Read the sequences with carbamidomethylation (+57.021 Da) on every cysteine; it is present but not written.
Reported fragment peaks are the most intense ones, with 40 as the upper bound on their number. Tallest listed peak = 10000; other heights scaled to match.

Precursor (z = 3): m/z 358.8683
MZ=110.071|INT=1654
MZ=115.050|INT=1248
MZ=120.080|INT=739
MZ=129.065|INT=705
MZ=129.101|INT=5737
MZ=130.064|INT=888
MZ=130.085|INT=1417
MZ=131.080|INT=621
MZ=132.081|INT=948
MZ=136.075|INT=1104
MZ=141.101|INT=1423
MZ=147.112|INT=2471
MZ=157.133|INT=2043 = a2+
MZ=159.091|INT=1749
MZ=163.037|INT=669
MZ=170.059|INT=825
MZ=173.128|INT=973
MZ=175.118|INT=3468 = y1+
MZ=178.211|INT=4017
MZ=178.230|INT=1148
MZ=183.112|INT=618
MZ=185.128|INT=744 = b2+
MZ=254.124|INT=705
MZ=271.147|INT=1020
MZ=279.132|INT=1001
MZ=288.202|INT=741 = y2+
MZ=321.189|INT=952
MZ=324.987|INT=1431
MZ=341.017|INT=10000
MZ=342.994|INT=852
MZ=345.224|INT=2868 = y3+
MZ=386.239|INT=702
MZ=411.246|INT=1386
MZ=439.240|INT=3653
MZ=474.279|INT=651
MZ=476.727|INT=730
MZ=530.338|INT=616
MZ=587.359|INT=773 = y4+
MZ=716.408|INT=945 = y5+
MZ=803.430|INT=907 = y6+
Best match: LASSEK[GG]GIR [99%]
Modified residues: a diglycine remnant of ubiquitin on K6
Molecular formula: C44H79N15O16
Matched intensity: 19%
Backbone bonds with an ion: 7 of 8
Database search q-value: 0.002
Protein: Ribosomal RNA processing protein 1 homolog B (RRP1B, Q14684)
Organism: Homo sapiens
Precursor neutral mass: 1073.583 Da

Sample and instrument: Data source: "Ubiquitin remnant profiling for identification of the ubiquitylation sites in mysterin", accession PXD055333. The sample under study is from Homo sapiens. The sample: strain: HEK293T; material: cells; genotype: mysterin RZ finger mutant (H4509A) overexpression; extract: K-ε-GG ubiquitin remnant peptide enrichment. The sample was digested using trypsin. The fragmentation method was HCD, and the measurements were made on Orbitrap Fusion Lumos.